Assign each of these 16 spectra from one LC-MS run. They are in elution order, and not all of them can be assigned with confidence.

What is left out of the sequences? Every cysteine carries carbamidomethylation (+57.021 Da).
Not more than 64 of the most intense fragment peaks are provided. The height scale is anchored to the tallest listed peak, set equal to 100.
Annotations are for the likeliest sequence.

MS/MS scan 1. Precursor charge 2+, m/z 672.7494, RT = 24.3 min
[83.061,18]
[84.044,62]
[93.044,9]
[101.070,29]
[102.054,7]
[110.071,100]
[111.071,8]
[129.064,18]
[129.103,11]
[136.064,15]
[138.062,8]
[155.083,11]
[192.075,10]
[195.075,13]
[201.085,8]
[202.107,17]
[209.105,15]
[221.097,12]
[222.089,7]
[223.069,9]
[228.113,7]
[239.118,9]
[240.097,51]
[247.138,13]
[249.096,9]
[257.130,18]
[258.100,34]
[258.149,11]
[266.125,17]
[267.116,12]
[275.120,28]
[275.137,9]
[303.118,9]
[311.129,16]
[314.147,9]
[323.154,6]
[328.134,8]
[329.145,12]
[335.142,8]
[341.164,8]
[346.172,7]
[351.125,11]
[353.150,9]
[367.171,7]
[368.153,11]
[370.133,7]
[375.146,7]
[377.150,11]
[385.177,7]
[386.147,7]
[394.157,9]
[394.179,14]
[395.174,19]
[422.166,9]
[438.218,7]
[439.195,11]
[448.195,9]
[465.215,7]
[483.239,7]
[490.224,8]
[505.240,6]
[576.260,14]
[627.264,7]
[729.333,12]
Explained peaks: nothing assigned
Possible peptides: no peptide assigned
Neutral mass: 1343.484 Da

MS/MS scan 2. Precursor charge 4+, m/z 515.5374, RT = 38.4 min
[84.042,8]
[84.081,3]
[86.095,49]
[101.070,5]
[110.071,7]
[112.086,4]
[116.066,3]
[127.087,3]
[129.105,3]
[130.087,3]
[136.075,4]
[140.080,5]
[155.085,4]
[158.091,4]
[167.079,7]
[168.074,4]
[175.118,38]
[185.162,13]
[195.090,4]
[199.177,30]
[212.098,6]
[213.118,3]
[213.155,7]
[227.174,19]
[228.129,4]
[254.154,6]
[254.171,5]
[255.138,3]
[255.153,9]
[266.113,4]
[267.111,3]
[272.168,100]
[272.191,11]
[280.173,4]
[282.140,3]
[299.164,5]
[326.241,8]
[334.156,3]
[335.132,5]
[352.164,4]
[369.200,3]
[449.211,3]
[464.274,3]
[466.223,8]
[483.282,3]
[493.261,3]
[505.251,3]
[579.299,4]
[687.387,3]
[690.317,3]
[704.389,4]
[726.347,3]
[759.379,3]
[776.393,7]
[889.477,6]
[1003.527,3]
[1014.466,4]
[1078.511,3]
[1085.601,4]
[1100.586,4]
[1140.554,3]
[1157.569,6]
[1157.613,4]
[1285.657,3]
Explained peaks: 175.118 y1 | 272.168 y2 | 227.174 b2 | 326.241 b3 | 158.091 y1-NH3 | 199.177 a2 | 86.095 imm(L/I) | 101.070 imm(Q) | 110.071 imm(H) | 112.086 imm(R-NH3)
Possible peptides:
1. ILVIQGPNLNM[Oxidation]LGHRDPR: good
Molecular formula: C89H151N29O25S; Explained intensity: 52%; Neutral mass: 2058.120 Da; Order taken from the database: I4-D16

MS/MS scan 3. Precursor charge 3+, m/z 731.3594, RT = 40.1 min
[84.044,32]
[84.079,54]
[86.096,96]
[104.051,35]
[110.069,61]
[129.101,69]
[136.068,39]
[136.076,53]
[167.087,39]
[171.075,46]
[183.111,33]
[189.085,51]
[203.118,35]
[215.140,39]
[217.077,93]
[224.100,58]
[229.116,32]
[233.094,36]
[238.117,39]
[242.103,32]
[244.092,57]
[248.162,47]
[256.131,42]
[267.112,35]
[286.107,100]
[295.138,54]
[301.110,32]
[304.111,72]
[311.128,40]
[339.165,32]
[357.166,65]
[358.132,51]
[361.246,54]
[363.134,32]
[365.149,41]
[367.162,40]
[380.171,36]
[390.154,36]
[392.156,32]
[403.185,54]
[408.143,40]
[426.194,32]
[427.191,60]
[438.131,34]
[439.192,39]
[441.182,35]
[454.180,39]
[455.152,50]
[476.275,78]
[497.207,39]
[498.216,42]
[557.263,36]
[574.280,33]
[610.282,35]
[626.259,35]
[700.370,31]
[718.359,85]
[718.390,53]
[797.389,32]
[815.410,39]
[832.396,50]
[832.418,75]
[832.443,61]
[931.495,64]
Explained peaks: 248.162 y2 | 361.246 y3 | 476.275 y4 | 832.418 y8 | 931.495 y9 | 304.111 b3 | 403.185 b4 | 700.370 y7-H2O | 286.107 b3-H2O | 189.085 a2 | 256.131 internal-PSA | 84.044 imm(Q-NH3) | 86.096 imm(L/I) | 104.051 imm(M)
Possible peptides:
1. TDSVSNGPSALTMVNGGQDLTK: good
Molecular formula: C89H150N26O36S; Explained intensity: 27%; Neutral mass: 2191.056 Da; Order taken from the database: T1-S3, S5-M13, N15-Q18, T21-K22

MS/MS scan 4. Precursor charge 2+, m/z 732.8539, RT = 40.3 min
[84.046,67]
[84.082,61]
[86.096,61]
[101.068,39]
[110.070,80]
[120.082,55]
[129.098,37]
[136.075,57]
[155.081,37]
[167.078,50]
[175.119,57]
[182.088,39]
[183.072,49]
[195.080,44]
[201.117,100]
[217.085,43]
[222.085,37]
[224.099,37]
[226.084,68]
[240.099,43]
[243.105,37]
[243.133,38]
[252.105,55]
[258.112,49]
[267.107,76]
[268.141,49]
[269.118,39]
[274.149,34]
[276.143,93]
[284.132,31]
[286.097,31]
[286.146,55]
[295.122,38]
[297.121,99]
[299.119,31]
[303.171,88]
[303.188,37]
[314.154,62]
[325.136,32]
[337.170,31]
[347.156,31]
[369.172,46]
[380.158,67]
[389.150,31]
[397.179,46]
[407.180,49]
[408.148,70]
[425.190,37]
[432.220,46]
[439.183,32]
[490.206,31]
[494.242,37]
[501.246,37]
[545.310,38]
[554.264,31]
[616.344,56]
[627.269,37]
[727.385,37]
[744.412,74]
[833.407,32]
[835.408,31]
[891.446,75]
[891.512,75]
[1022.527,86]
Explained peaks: 175.119 y1 | 432.220 y3 | 545.310 y4 | 616.344 y5 | 744.412 y6 | 1022.527 y8 | 286.146 y2-NH3 | 727.385 y6-NH3 | 297.121 b3-H2O | 407.180 internal-QMF | 84.046 imm(E-H2O) | 86.096 imm(L/I) | 120.082 imm(F)
Possible peptides:
1. EANQMFQALEQR: firm
Molecular formula: C61H97N19O21S; Explained intensity: 24%; Neutral mass: 1463.693 Da; Order taken from the database: E1-Q4, M5-F6, E10-Q11

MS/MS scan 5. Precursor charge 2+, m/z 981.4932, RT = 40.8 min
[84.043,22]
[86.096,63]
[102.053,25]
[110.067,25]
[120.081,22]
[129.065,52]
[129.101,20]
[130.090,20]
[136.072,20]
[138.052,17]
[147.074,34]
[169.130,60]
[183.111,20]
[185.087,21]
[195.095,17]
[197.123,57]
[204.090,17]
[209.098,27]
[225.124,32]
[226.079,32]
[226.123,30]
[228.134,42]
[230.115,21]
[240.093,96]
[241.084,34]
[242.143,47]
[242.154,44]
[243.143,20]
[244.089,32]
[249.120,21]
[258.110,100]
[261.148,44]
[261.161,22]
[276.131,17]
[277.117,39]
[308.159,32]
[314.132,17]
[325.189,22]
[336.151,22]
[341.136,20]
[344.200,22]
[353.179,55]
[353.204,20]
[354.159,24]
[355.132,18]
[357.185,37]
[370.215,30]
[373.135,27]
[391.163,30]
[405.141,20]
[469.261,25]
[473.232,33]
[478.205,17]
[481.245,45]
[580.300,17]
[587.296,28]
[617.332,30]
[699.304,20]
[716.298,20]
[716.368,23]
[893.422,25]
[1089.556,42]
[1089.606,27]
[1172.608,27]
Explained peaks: 617.332 y5 | 893.422 y7 | 1089.556 y9 | 258.110 b2 | 129.101 y1-H2O | 241.084 b2-NH3 | 353.179 b3-H2O | 354.159 b3-NH3 | 481.245 b4-H2O | 580.300 b5-H2O | 102.053 a1 | 230.115 a2 | 344.200 internal-PVF | 373.135 internal-ENE | 391.163 internal-FEN | 86.096 imm(L/I) | 120.081 imm(F)
Possible peptides:
1. EQLQVQM[Oxidation]PVFENELNK: good
Molecular formula: C85H136N22O29S; Explained intensity: 30%; Neutral mass: 1960.972 Da; Order taken from the database: E1-Q2, L3-M7, P8-V9, F10-E11, N12-K16

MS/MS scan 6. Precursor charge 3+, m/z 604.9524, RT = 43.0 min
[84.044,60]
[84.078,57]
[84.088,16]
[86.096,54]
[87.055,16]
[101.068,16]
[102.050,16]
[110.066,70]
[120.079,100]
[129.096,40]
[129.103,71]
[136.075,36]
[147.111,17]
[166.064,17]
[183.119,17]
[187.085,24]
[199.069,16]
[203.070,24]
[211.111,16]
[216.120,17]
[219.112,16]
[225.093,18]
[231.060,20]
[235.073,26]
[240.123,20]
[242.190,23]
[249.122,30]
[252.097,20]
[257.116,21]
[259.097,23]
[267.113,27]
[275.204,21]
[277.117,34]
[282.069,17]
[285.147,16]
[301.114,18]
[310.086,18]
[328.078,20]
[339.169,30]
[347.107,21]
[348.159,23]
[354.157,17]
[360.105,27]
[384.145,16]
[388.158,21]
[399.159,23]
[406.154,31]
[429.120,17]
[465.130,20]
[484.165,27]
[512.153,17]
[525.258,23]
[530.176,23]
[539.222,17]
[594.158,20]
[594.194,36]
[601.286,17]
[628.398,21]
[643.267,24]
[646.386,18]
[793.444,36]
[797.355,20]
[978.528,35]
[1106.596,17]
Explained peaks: 147.111 y1 | 275.204 y2 | 646.386 y5 | 793.444 y6 | 978.528 y8 | 1106.596 y9 | 235.073 b2 | 465.130 b4 | 129.103 y1-H2O | 530.176 b5-CH4SO | 360.105 internal-DDE | 84.044 imm(E-H2O) | 86.096 imm(L/I) | 87.055 imm(N) | 120.079 imm(F)
Possible peptides:
1. M[Oxidation]SDDELQNAFEELKK: firm
Molecular formula: C76H121N19O30S; Explained intensity: 32%; Neutral mass: 1811.835 Da; Order taken from the database: M1-S2, E5-L6, N8-A9, E11-L13

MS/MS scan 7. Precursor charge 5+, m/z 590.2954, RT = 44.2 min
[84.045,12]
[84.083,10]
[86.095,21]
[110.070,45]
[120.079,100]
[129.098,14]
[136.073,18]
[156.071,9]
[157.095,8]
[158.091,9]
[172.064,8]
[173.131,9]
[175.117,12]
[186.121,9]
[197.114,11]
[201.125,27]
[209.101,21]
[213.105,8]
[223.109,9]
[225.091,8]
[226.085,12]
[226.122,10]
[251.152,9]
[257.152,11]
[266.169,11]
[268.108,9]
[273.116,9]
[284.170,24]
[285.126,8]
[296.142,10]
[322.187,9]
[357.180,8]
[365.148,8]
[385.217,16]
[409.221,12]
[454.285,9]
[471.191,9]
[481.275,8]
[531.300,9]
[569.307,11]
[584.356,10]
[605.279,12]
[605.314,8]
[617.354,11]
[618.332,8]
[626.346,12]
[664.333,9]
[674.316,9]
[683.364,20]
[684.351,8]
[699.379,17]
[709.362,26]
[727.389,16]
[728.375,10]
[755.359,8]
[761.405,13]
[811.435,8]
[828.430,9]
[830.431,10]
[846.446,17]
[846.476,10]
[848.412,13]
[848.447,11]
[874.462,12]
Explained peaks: 284.170 y2 | 454.285 y4 | 761.405 y7 | 848.412 y8 | 664.333 y13++ | 385.217 b3 | 569.307 b5 | 830.431 y8-H2O | 709.362 b7-H2O | 201.125 a2 | 322.187 internal-IHA | 84.045 imm(E-H2O) | 86.095 imm(L/I) | 110.070 imm(H) | 120.079 imm(F) | 136.073 imm(Y)
Possible peptides:
1. DLRPSGTFFNEQDIHASIASGSYGIHK: good
Molecular formula: C130H195N37O42; Explained intensity: 42%; Neutral mass: 2946.441 Da; Order taken from the database: D1-R3, P4-S5, G6-I14, H15-A19, G21-Y23, G24-I25, H26-K27

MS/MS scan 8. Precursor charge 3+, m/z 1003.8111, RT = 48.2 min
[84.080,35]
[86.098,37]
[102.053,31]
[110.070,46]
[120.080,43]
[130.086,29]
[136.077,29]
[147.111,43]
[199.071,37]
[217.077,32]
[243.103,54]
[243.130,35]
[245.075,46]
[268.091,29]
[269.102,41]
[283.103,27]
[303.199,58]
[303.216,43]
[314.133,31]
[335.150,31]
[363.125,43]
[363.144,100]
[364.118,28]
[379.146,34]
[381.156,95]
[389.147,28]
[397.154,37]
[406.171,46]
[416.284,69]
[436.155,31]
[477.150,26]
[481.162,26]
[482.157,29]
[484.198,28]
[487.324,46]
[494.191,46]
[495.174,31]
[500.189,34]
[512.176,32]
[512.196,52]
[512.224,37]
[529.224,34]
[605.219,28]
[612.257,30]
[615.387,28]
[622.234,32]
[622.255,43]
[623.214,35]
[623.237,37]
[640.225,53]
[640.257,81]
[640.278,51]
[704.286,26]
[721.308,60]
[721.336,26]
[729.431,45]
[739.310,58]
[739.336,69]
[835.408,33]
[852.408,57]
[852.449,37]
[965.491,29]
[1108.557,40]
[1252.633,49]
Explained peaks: 147.111 y1 | 303.199 y3 | 416.284 y4 | 487.324 y5 | 615.387 y6 | 729.431 y7 | 1108.557 y10 | 1252.633 y12 | 381.156 b3 | 512.196 b4 | 640.257 b5 | 739.310 b6 | 852.408 b7 | 965.491 b8 | 130.086 y1-NH3 | 363.144 b3-H2O | 364.118 b3-NH3 | 494.191 b4-H2O | 495.174 b4-NH3 | 622.234 b5-H2O | 623.214 b5-NH3 | 721.308 b6-H2O | 102.053 a1 | 484.198 a4 | 612.257 a5 | 406.171 internal-YNQ | 84.080 imm(K-NH3) | 86.098 imm(L/I) | 110.070 imm(H) | 120.080 imm(F) | 136.077 imm(Y)
Possible peptides:
1. ENHMQVLLEGNTDEFGSSEYNQALGVK: firm
Molecular formula: C128H197N35O47S; Explained intensity: 54%; Neutral mass: 3008.411 Da; Order taken from the database: E1-H3, E9-F15, G16-S17, S18-Y20, G25-V26

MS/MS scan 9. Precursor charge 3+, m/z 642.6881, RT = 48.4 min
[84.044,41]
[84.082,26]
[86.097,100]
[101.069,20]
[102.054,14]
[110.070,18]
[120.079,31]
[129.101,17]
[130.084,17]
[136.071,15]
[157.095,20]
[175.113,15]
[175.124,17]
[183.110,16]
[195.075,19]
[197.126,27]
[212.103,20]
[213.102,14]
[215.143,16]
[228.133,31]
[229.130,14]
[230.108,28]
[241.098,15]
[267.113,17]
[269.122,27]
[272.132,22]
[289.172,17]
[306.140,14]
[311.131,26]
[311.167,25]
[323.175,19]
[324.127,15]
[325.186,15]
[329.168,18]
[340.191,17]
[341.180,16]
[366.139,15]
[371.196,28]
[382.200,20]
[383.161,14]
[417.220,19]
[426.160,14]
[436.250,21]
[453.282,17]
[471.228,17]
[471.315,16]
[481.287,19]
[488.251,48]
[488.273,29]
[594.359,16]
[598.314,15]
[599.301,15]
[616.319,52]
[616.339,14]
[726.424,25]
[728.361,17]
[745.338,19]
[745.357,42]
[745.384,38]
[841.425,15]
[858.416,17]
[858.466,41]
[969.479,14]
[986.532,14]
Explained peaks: 417.220 y3 | 488.251 y4 | 616.319 y5 | 745.357 y6 | 157.095 b2 | 228.133 b3 | 726.424 b8 | 272.132 y2-NH3 | 471.228 y4-NH3 | 599.301 y5-NH3 | 841.425 y7-NH3 | 969.479 y8-NH3 | 594.359 b7-H2O | 129.101 a2 | 84.044 imm(E-H2O) | 86.097 imm(L/I) | 102.054 imm(E)
Possible peptides:
1. VGAGTILNLTQLEQAQNR: good
Molecular formula: C81H140N26O28; Explained intensity: 35%; Neutral mass: 1925.042 Da; Order taken from the database: V1-G2, G4-N8, L9-L12, Q16-R18

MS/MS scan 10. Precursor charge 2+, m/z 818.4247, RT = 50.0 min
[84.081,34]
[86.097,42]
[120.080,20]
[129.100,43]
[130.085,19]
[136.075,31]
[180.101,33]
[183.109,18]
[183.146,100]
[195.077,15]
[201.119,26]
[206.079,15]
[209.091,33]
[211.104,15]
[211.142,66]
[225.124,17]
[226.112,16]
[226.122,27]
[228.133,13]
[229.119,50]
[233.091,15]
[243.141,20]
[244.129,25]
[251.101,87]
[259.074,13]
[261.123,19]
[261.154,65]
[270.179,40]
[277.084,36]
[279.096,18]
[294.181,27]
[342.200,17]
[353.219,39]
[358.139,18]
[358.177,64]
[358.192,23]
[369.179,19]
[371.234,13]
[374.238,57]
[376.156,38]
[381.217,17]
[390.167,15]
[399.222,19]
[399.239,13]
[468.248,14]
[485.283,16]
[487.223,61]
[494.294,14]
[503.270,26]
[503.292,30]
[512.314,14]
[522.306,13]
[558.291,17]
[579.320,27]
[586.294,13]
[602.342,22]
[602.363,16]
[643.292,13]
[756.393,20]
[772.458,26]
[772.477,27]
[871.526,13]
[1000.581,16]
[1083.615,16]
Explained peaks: 261.154 y2 | 374.238 y3 | 503.292 y4 | 602.342 y5 | 772.458 y7 | 871.526 y8 | 1000.581 y9 | 279.096 b2 | 376.156 b3 | 130.085 y1-NH3 | 244.129 y2-NH3 | 358.139 b3-H2O | 251.101 a2 | 270.179 internal-VGI | 358.177 internal-PLM[Oxidation] | 390.167 internal-LM[Oxidation]E | 399.222 internal-EVGI | 487.223 internal-PLM[Oxidation]E | 586.294 internal-PLM[Oxidation]EV | 84.081 imm(K-NH3) | 86.097 imm(L/I) | 136.075 imm(Y)
Possible peptides:
1. DYPLM[Oxidation]EVGIVELNK: firm
Molecular formula: C73H118N16O24S; Explained intensity: 43%; Neutral mass: 1634.835 Da; Order taken from the database: D1-Y2, L4-M5, G8-I9, N13-K14

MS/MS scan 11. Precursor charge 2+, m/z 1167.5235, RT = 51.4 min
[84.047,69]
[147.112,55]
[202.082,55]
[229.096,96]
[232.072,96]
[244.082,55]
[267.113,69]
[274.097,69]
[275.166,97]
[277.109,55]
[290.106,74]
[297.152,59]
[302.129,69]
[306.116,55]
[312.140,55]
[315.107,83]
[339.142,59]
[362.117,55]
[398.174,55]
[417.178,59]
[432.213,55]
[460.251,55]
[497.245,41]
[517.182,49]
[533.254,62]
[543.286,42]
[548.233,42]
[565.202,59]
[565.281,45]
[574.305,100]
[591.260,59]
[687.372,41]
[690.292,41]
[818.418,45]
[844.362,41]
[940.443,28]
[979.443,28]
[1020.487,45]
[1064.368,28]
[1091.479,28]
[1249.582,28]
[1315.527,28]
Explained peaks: 147.112 y1 | 275.166 y2 | 460.251 y4 | 574.305 y5 | 687.372 y6 | 818.418 y7 | 1020.487 y9 | 1249.582 y12 | 202.082 b2 | 362.117 b3
Possible peptides:
1. NSCATFGAEFSAASDMINNAQK: good
Molecular formula: C96H148N28O36S2; Explained intensity: 25%; Neutral mass: 2333.032 Da; Order taken from the database: N1-S2, A4-F10, S11-A13, S14-D15, N19-A20

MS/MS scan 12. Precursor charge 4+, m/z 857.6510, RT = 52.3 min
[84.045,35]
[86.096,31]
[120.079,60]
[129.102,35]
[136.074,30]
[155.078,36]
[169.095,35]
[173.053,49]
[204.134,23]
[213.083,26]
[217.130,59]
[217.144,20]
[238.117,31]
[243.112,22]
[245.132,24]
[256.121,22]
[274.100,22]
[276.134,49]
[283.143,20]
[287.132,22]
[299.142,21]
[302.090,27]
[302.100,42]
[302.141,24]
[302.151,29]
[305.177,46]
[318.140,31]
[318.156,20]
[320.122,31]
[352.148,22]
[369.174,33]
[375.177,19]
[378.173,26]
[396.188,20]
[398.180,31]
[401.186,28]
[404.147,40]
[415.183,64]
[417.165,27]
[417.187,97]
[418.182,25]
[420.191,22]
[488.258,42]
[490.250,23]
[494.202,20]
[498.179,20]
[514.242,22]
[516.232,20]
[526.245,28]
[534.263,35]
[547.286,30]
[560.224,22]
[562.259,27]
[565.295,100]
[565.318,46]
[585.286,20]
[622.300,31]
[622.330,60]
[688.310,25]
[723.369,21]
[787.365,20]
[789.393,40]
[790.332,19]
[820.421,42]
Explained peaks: nothing assigned
Possible peptides: not identified
Neutral mass: 3426.575 Da

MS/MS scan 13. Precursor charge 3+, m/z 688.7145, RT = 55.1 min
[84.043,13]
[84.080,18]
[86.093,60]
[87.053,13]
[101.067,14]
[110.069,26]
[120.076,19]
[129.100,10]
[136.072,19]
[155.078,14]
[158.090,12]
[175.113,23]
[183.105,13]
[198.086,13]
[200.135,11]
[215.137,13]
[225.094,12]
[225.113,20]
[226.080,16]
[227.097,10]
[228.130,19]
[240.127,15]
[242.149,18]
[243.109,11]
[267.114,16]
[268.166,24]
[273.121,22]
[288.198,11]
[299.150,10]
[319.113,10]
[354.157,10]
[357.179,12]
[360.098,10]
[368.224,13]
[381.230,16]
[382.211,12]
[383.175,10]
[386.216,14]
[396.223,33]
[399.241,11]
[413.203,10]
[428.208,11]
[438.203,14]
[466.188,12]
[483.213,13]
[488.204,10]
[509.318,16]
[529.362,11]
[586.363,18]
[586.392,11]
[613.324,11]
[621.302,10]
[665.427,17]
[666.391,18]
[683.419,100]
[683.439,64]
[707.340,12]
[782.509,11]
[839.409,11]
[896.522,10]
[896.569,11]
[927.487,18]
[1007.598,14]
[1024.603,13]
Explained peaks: 288.198 y2 | 586.363 y5 | 683.419 y6 | 896.522 y8 | 1024.603 y9 | 273.121 b3 | 613.324 b6 | 158.090 y1-NH3 | 399.241 y3-NH3 | 666.391 y6-NH3 | 483.213 b5-NH3 | 268.166 internal-PGL | 396.223 internal-PGLQ | 428.208 internal-IENA | 84.043 imm(E-H2O) | 86.093 imm(L/I)
Possible peptides:
1. TGNLNIENALQNVPGLQIR: tentative
2. TGNLNIENALQNVPGIQIR: speculative
The sequence fits with Ile and with Leu.
Neutral mass: 2063.122 Da

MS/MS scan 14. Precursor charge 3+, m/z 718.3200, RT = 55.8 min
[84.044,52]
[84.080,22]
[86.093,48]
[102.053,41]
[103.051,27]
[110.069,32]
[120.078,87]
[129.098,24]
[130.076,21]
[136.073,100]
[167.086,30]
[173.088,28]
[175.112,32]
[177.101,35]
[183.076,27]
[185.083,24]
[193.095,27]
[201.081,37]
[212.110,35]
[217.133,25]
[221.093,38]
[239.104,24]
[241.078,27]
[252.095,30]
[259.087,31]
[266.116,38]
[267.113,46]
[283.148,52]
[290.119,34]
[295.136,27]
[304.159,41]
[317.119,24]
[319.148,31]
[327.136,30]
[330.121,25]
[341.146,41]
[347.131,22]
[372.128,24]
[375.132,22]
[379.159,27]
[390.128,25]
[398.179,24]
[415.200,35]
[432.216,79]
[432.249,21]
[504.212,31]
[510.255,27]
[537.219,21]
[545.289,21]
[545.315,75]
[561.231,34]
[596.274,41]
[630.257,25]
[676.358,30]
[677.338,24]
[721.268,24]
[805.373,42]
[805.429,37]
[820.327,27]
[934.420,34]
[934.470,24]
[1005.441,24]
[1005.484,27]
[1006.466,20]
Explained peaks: 304.159 y2 | 432.216 y3 | 805.373 y6 | 934.420 y7 | 183.076 b2-H2O | 341.146 b4-H2O | 561.231 b6-H2O | 820.327 b8-H2O | 102.053 a1 | 173.088 a2 | 379.159 internal-TGYG | 390.128 internal-EEM | 84.044 imm(E-H2O) | 120.078 imm(F) | 136.073 imm(Y)
Possible peptides:
1. EATGYGCVYFAEEMLQER: good
Molecular formula: C93H137N23O32S2; Explained intensity: 32%; Neutral mass: 2151.938 Da; Order taken from the database: E1-A11, E13-L15, E17-R18

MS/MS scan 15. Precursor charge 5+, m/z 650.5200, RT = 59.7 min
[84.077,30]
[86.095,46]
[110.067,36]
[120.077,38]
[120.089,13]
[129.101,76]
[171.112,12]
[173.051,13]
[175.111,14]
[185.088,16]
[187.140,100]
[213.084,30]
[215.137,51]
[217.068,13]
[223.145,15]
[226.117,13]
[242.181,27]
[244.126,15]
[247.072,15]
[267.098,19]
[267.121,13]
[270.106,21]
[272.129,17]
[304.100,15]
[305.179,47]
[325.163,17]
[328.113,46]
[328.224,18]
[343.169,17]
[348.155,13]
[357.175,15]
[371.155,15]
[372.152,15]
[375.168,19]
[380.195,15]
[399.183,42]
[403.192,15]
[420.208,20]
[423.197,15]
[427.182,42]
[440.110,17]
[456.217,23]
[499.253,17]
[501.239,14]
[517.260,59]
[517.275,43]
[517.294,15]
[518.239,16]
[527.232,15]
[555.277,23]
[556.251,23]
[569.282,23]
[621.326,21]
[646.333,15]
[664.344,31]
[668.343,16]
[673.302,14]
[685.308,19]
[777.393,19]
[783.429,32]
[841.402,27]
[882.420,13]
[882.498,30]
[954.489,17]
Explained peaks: 305.179 y3 | 420.208 y4 | 517.260 y5 | 882.420 y8 | 215.137 b2 | 328.224 b3 | 783.429 b7 | 882.498 b8 | 129.101 y1-H2O | 499.253 y5-H2O | 187.140 a2 | 328.113 internal-PDD | 371.155 internal-PDGT | 380.195 internal-IHE | 423.197 internal-HEVG | 427.182 internal-PDDV | 86.095 imm(L/I)
Possible peptides:
1. TLLKPDDVM[Oxidation]DGVASMIHEVGIEAM[Oxidation]FPDGTK: tentative
2. TLLKPDDVMDGVASM[Oxidation]IHEVGIEAM[Oxidation]FPDGTK: speculative
3. TLLKPDDVM[Oxidation]DGVASM[Oxidation]IHEVGIEAMFPDGTK: speculative
These differ only in where the modification sits.
Neutral mass: 3247.564 Da

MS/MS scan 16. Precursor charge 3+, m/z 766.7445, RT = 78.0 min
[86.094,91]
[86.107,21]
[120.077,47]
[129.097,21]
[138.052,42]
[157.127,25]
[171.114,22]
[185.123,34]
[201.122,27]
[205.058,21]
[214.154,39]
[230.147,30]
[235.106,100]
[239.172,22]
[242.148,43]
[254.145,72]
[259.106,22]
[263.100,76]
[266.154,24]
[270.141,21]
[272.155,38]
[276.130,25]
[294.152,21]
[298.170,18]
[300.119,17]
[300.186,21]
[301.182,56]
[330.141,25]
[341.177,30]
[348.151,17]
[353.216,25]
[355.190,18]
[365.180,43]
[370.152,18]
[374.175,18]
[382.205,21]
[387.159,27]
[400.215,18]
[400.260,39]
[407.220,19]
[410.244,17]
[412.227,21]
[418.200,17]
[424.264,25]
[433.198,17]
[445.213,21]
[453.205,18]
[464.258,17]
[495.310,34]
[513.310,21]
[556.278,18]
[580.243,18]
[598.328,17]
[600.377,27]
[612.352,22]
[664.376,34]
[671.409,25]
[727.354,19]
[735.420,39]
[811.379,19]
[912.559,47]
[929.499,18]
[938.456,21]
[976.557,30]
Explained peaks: 294.152 y2 | 365.180 y3 | 464.258 y4 | 664.376 y6 | 735.420 y7 | 976.557 y10 | 263.100 b2 | 580.243 b5 | 400.260 y4-CH4SO | 600.377 y6-CH4SO | 671.409 y7-CH4SO | 912.559 y10-CH4SO | 235.106 a2 | 86.094 imm(L/I)
Possible peptides:
1. DFLGM[Oxidation]SLASVTAIGAIASLVAM[Oxidation]K: good
Molecular formula: C101H172N24O32S2; Explained intensity: 32%; Neutral mass: 2297.212 Da; Order taken from the database: D1-F2, L3-M5, S6-I13, G14-I16, S18-L19, M22-K23

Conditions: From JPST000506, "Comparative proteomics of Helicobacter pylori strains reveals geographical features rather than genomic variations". Sample conditions: organism: Helicobacter pylori. The sample was digested using trypsin.